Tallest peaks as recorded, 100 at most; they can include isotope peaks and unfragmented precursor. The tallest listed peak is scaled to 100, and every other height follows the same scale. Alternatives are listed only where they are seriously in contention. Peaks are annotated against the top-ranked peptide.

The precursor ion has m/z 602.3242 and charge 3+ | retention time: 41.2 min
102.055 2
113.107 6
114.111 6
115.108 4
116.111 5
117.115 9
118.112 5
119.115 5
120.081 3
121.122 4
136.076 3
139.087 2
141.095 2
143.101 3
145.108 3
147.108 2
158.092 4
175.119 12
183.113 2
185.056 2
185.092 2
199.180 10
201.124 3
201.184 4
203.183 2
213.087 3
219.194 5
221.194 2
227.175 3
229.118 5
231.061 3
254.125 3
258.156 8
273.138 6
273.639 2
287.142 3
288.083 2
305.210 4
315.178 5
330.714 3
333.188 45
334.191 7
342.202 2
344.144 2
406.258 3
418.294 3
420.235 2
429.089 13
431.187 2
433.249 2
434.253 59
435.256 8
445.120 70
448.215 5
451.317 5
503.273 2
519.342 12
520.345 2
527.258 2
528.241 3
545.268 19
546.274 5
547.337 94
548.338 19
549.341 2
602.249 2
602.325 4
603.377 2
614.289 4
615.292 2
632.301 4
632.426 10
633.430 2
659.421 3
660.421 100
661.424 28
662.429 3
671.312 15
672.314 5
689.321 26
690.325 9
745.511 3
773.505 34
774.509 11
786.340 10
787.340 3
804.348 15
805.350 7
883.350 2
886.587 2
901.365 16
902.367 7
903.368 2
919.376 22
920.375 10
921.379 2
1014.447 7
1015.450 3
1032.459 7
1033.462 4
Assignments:
y(1) +R 175.119
y(3) +GT 333.188
y(4) +D 448.215
y(5) +P 545.268
y(5)^2 273.138
y(6) +S 632.301
y(7) +G 689.321
y(8) +D 804.348
y(9) +D 919.376
y(10) +I 1032.459
b(1) +[iTRAQ8plex]-E 434.253
b(2) +I 547.337
b(3) +I 660.421
b(4) +I 773.505
b(5) +I 886.587
y(1)-17 158.092
y(2)-18 258.156
y(3)-18 315.178
y(4)-17 431.187
y(5)-18 527.258
y(5)-17 528.241
y(6)-18 614.289
y(7)-18 671.312
y(8)-18 786.340
y(9)-18 901.365
y(10)-18 1014.447
a(1) 406.258
a(2) 519.342
a(3) 632.426
a(4) 745.511
parent^3 602.325
internal SP 185.092
internal II-28 199.180
internal ID-28 201.124
internal PD 213.087
internal II 227.175
internal ID 229.118
internal DD 231.061
internal DDG 288.083
internal IID 342.202
internal IDD 344.144
imm(E) 102.055
tag ion 305.210
tag reporter 113.107
tag reporter 114.111
tag reporter 115.108
tag reporter 116.111
tag reporter 117.115
tag reporter 118.112
tag reporter 119.115
tag reporter 121.122
y(5)^2 13C 273.639
y(3) 13C 334.191
b(1) 13C 435.256
a(2) 13C 520.345
y(5) 13C 546.274
b(2) 13C 548.338
b(2) 13C2 549.341
y(6)-18 13C 615.292
a(3) 13C 633.430
b(3) 13C 661.424
b(3) 13C2 662.429
y(7)-18 13C 672.314
y(7) 13C 690.325
b(4) 13C 774.509
y(8)-18 13C 787.340
y(8) 13C 805.350
y(9)-18 13C 902.367
y(9)-18 13C2 903.368
y(9) 13C 920.375
y(9) 13C2 921.379
y(10)-18 13C 1015.450
y(10) 13C 1033.462
Matches:
1) [iTRAQ8plex]-EIIIIDDGSPDGTR, confident
Calculated mass: 1803.9521 Da
Mass error: -0.7 ppm
Backbone bonds with an ion: 12 of 13
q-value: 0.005
Termini: one end was not made by the enzyme
Order not shown by the fragments: G12-T13

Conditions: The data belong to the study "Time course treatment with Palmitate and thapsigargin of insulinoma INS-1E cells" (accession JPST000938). The sample was taken from Rattus rattus. Conditions of this sample: material: INS-1E insulinoma cells; strain: INS-1E. Proteins were proteolysed with trypsin. The instrument in this experiment was LTQ Orbitrap Velos; ions were fragmented by HCD.